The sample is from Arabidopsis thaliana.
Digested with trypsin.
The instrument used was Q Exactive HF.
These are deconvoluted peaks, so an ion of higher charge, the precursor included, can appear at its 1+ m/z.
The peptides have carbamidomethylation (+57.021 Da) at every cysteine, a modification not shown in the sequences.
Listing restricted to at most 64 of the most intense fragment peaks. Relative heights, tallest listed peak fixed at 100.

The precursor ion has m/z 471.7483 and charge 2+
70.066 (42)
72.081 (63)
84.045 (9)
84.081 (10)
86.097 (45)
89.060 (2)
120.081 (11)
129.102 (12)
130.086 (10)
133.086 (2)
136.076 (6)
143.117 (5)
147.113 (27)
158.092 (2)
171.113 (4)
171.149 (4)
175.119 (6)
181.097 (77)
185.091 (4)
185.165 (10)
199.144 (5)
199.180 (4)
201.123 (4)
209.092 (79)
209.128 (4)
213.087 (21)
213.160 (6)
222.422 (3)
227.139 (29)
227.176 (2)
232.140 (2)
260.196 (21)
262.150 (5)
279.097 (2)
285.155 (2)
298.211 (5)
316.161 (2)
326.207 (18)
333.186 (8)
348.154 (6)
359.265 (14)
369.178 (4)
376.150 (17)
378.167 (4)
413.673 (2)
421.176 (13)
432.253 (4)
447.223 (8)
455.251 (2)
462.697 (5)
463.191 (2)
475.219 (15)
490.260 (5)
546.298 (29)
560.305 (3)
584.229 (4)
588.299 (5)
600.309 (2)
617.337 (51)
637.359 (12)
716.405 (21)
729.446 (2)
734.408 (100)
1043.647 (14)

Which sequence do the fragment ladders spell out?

Converting the precursor at m/z 471.7483 (2+) to neutral mass gives 941.482 Da.

We read the y series from the C-terminus, starting from water plus a proton (19.018):
y1 147.113: +128.095 = K
y2 260.196: +113.083 = L/I
y3 359.265: +99.069 = V
y5 637.359: +278.094 = possibly D + Y, or F + M, or M + M(+15.99)
y6 734.408: +97.049 = P
Difference between MH+ and the last y ion: 208.08 = possibly A + H

With a proton (1.007) as the starting point, the b ladder from the N-terminus reads:
b2 209.092: +208.085 = possibly A + H
b4 421.176: +212.084 = possibly D + P
b5 584.229: +163.053 = Y
The whole peptide (MH+ - H2O) lies 340.25 above the last b ion, matching residues not identified by this step

b 421.176 plus y 637.359 differs from the neutral mass plus two protons by 115.04 = D

Reading, N- to C-terminus: <gap 208.085>PDYVLK (unresolved stretches are given as masses). L stands for leucine or isoleucine, which have the same mass.

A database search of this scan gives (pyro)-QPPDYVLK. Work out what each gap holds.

(pyro)-QP weighs 208.085, for the gap of 208.085.
Peptide mass: 941.486 Da (calculated).

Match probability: 0.98
What each peak is: P immonium (70.07), V immonium (72.08), a1 (84.05), K-NH3 immonium (84.08), L/I immonium (86.10), y1-H2O (129.10), y1-NH3 (130.09), Y immonium (136.08), y1 (147.11), a2 (181.10), PD-CO internal (185.09), VL-CO internal (185.17), b2 (209.09), PD internal (213.09), VL internal (213.16), y2 (260.20), DY internal (279.10), y3 (359.27), PDY internal (376.15), DYV internal (378.17), b4 (421.18), PDYV internal (475.22), b5 (584.23), PDYVL internal (588.30), y5 (637.36), y6-H2O (716.41), y6 (734.41)